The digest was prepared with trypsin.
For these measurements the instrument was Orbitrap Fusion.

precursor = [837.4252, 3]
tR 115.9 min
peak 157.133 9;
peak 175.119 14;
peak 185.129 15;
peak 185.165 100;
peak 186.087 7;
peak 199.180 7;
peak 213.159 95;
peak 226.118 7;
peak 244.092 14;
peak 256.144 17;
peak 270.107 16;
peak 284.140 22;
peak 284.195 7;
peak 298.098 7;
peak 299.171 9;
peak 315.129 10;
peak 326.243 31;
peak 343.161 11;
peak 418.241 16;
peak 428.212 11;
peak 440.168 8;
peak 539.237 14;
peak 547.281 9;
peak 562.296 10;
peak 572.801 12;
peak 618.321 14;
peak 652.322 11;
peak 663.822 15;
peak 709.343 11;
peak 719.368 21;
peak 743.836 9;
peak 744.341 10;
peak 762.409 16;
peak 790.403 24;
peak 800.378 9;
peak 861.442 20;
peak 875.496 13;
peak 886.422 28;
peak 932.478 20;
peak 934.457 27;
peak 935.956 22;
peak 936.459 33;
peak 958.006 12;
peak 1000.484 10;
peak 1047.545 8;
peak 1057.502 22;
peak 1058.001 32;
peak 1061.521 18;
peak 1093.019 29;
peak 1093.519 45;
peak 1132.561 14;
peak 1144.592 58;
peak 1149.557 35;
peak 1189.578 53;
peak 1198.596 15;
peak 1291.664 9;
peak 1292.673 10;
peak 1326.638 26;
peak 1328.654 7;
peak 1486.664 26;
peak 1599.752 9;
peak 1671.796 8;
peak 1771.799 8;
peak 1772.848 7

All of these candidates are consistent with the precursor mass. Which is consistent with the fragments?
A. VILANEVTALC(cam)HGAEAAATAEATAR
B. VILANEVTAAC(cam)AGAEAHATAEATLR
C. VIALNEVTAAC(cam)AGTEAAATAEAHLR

Selected: A, VILANEVTALC(cam)HGAEAAATAEATAR.

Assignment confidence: 0.99
Interpreted peaks: 185.165 a2; 213.159 b2; 1189.578 y13; 1093.519 y22++ M+1; 1149.557 y23++; 936.459 y19++ M+1; 1058.001 y21++ M+1; 326.243 b3; 1093.019 y22++; 886.422 y18++; 1326.638 y14; 1486.664 y15; 790.403 y8; 935.956 y19++; 1057.502 y21++; 719.368 y7; 861.442 y9; 932.478 y10; 1061.521 y11; 418.241 y4; 663.822 y14++; 185.129 internal-LA; 244.092 internal-NE; 1132.561 y12; 618.321 y6; 175.119 y1; 428.212 internal-LANE; 343.161 internal-NEV; 1000.484 y20++; 315.129 internal-ANE; 744.341 y15++ M+1; 1599.752 y16; 299.171 internal-LAN; 743.836 y15++; 157.133 internal-LA-CO; 800.378 y16++; 547.281 y5; 186.087 internal-AN; 298.098 internal-C(cam)H
Probable second peptide in the scan: NGMHVLGPQPWFPGDISLSAQTR/3 at m/z 836.75, with 440.168 b4; 539.237 b5; 562.296 y5; 652.322 b6; 709.343 b7; 762.409 y7; 875.496 y8; 934.457 b9; 1047.545 y10; 1144.592 y11; 1291.664 y12